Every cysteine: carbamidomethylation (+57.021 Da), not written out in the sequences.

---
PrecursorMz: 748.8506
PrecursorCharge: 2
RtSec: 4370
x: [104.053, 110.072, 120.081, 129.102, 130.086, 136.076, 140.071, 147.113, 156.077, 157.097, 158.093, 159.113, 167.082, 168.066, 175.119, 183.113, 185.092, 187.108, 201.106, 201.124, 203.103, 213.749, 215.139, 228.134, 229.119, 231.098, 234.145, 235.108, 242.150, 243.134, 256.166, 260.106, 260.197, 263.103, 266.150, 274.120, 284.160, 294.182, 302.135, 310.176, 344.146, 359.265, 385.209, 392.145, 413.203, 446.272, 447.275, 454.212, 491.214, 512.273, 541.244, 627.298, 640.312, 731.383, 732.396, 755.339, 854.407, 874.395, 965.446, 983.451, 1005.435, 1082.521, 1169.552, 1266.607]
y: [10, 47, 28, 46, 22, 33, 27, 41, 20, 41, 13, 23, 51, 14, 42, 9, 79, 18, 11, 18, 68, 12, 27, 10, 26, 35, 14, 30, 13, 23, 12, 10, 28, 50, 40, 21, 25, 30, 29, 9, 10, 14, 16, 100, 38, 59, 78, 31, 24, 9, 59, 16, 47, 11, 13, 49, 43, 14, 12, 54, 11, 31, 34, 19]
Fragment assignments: 147.113 -> y1, 294.182 -> y2, 454.212 -> y3, 541.244 -> y4, 640.312 -> y5, 755.339 -> y6, 854.407 -> y7, 983.451 -> y8, 1082.521 -> y9, 1169.552 -> y10, 1266.607 -> y11, 231.098 -> b2, 129.102 -> y1-H2O, 130.086 -> y1-NH3, 965.446 -> y8-H2O, 203.103 -> a2, 266.150 -> int(PSV-H2O), 284.160 -> int(PSV), 302.135 -> int(DVS), 344.146 -> int(EVD), 413.203 -> int(EPSV), 512.273 -> int(PSVEV), 627.298 -> int(PSVEVD), 120.081 -> immonium F
Leading candidate: TEPSVEVDVSCFK 99%
Formula: C64H101N15O24S; Error: +0.1 ppm; Observed mass: 1495.687 Da; Termini: one end was not made by the enzyme

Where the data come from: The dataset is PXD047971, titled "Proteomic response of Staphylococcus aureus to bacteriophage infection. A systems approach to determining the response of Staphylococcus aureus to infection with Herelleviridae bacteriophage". Sample from Staphylococcus aureus. Sample details: strain: SA191REV (sequence type 239); material: cells; medium: LB. Digestion enzyme: trypsin. Tandem mass spectra were obtained on Q Exactive HF.